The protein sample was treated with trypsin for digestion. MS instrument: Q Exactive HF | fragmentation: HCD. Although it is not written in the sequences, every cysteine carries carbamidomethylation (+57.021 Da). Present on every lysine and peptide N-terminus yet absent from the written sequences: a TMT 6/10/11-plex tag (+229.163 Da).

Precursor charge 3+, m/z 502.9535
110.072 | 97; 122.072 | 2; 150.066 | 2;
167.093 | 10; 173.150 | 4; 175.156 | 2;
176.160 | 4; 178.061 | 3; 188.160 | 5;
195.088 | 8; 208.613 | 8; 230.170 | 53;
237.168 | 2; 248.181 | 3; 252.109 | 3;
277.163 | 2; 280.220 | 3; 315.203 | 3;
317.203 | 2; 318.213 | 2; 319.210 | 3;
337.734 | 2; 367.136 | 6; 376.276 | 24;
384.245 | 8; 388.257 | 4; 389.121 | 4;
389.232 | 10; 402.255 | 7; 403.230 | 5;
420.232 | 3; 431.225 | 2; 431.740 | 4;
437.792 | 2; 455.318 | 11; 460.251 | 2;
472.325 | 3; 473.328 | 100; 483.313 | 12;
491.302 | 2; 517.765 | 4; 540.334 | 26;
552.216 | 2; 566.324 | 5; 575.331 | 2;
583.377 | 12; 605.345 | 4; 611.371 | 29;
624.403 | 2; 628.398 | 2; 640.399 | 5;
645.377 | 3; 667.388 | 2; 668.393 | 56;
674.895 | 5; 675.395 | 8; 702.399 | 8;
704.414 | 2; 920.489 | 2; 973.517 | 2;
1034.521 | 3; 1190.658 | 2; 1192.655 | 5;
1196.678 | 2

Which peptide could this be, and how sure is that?
PGVGAGHGGDPK
Reliability: 99%

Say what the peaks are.
110.072 is imm(H); 167.093 is internal GH-CO; 195.088 is internal GH; 230.170 is tag ion; 237.168 is y2 2+; 252.109 is internal GHG; 367.136 is internal HGGD; 376.276 is y1; 384.245 is b2; 403.230 is b7 2+; 420.232 is y6 2+; 431.740 is b8 2+; 455.318 is a3; 460.251 is b9 2+; 473.328 is y2; 483.313 is b3; 517.765 is b10 2+; 540.334 is b4; 583.377 is a5; 611.371 is b5; 640.399 is a6; 645.377 is y4; 668.393 is b6; 702.399 is y5; 1034.521 is b10

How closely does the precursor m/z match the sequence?
Error +2.0 ppm vs. calculated m/z 502.9525.